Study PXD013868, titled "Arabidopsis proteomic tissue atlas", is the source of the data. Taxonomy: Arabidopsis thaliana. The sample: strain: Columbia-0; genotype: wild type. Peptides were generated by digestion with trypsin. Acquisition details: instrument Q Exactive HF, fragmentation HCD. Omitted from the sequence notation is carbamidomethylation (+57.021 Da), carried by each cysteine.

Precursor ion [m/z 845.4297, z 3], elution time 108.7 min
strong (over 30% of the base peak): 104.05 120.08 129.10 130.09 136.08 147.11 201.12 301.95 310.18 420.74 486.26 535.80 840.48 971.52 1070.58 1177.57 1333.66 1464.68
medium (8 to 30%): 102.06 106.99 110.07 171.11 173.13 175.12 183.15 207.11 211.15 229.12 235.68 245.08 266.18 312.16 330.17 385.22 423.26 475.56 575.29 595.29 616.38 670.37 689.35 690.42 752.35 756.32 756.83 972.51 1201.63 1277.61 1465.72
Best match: M[Oxidation]RPLGVVAMVMGVDEENGPLLYK (high)
Modifications: oxidation on M1
Chemical formula: C111H184N28O33S3
Calculated monoisotopic mass: 2533.2743 Da
Mass error: -2.8 ppm
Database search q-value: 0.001
Observed mass: 2533.267 Da
Order not shown by the fragments: M1-V6, G12-V13, D14-N17, G18-L20
Annotated peaks: y1 = 147.11, y2 = 310.18, y3 = 423.26, y6 = 690.42, y10 = 1177.57, y12 = 1333.66, y13 = 1464.68, b6 = 670.37, b7^2 = 385.22, b8 = 840.48, b8^2 = 420.74, b9 = 971.52, b9^2 = 486.26, b10 = 1070.58, b10^2 = 535.80, b11 = 1201.63, y1-H2O = 129.10, y1-NH3 = 130.09, y5-NH3 = 616.38, int(LG) = 171.11, int(PL-CO) = 183.15, int(PL) = 211.15, int(DE) = 245.08, imm. E = 102.06, imm. M = 104.05, imm. Y = 136.08